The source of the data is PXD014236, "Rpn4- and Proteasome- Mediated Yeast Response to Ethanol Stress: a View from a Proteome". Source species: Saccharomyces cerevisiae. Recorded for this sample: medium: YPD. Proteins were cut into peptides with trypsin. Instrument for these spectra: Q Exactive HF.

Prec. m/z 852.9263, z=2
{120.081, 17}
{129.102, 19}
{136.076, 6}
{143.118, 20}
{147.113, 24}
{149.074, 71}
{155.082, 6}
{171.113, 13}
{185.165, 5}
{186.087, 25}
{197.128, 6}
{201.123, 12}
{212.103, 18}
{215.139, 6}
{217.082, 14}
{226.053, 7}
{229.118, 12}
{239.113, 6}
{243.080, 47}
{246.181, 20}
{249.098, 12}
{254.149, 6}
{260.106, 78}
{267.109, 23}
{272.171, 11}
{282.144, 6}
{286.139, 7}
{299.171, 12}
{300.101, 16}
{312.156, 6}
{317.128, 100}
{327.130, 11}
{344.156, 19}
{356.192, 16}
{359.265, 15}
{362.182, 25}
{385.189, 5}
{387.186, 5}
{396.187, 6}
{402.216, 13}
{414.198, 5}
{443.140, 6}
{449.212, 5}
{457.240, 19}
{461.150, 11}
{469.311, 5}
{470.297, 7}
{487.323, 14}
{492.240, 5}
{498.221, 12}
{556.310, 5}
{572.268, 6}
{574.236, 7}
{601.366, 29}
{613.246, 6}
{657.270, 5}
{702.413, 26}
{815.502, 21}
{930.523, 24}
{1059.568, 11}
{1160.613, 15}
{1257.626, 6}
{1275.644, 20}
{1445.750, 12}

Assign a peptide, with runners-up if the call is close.
MQGLDTEDLTNQLVK (prob. 0.99)

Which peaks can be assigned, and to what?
[(129.102, "y1-H2O"), (143.118, "internal GL-CO"), (147.113, "y1"), (171.113, "internal GL"), (186.087, "internal QG"), (197.128, "internal LT-H2O"), (201.123, "internal LD-CO"), (215.139, "internal LT"), (217.082, "internal DT"), (229.118, "internal LD"), (243.080, "b2-NH3"), (246.181, "y2"), (260.106, "b2"), (286.139, "internal GLD"), (299.171, "internal QGL"), (300.101, "b3-NH3"), (317.128, "b3"), (344.156, "internal TNQ"), (356.192, "internal NQL"), (359.265, "y3"), (387.186, "internal GLDT"), (414.198, "internal QGLD"), (457.240, "internal LTNQ"), (461.150, "internal DTED"), (469.311, "y4-H2O"), (470.297, "y4-NH3"), (487.323, "y4"), (601.366, "y5"), (702.413, "y6"), (815.502, "y7"), (930.523, "y8"), (1059.568, "y9"), (1160.613, "y10"), (1257.626, "y11-H2O"), (1275.644, "y11"), (1445.750, "y13")]

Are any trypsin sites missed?
It has none.